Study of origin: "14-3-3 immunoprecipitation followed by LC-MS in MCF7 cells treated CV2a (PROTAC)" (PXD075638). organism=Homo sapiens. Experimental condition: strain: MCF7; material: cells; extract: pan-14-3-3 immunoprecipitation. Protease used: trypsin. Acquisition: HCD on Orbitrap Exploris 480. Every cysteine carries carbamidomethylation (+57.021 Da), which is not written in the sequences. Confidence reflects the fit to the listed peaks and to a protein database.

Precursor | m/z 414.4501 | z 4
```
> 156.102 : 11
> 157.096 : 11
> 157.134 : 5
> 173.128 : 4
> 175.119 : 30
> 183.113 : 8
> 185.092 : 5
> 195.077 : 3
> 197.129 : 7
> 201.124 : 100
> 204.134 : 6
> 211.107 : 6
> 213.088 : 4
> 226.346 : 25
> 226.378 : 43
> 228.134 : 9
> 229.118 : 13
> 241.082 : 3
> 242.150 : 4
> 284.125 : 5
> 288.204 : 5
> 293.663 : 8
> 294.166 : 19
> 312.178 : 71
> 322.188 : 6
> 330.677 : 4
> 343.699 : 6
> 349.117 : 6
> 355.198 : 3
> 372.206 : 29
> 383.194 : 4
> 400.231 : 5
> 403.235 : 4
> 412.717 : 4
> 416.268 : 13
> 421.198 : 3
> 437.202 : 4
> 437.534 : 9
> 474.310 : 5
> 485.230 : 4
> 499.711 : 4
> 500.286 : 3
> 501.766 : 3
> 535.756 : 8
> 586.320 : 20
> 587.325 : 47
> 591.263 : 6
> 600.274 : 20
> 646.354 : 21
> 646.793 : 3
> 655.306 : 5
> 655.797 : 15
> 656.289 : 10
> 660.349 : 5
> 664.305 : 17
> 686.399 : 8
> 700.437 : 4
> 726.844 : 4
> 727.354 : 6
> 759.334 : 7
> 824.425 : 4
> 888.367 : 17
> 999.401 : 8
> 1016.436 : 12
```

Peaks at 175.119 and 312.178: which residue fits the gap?
Observed difference: 137.059. Matching residue: histidine (H). Residue mass: 137.059.

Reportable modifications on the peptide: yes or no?
Negative.

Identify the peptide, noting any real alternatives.
1. DIVQETQREEDHR - very strong, 99%

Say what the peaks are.
y1: 175.119
a2: 201.124
b2-H2O: 211.107
b2: 229.118
y2-H2O: 294.166
y2: 312.178
y6++: 421.198
y7++: 485.230
y8++: 535.756
y9-H2O++: 591.263
y9++: 600.274
y10-H2O++: 655.306
y10-NH3++: 655.797
y10++: 664.305

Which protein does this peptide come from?
Mitotic interactor and substrate of PLK1 (MISP, Q8IVT2), residues 354 to 366.

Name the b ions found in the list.
b2.

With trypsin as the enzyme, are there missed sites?
No cut occurred after R8, so the count is 1.

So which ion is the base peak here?
At m/z 201.124: a2, corresponding to the first 2 residues (DI), charge 1+, minus CO.